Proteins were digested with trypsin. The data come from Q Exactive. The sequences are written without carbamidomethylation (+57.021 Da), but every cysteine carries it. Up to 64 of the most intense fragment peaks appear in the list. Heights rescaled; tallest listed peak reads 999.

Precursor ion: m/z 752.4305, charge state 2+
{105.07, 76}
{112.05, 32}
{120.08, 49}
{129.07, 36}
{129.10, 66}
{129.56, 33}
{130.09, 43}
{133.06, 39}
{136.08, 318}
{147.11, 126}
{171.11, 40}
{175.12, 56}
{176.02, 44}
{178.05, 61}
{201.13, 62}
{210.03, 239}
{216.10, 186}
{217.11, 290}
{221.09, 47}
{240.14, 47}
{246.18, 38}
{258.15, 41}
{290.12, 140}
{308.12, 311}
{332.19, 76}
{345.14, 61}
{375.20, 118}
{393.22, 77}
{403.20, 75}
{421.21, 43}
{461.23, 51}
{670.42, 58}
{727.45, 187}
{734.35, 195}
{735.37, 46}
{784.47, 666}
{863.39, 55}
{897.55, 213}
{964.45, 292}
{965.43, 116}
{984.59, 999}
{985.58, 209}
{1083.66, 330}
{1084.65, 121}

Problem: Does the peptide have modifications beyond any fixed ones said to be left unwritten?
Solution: No, there is none to report.

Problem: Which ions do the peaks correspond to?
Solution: 984.59 [y10], 784.47 [y8], 1083.66 [y11], 136.08 [immonium Y], 308.12 [b3], 897.55 [y9], 727.45 [y7], 290.12 [b3-H2O], 393.22 [a4], 403.20 [b4-H2O], 201.13 [internal SL], 670.42 [y6], 175.12 [y1], 221.09 [b2], 240.14 [internal GSL-H2O], 421.21 [b4], 258.15 [internal GSL], 171.11 [internal LG]

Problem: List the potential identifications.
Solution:
#1 YGSLVSLGGPVVLSR | 0.99

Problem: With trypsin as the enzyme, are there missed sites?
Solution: No missed sites.

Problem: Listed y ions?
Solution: y1, y6, y7, y8, y9, y10 and y11.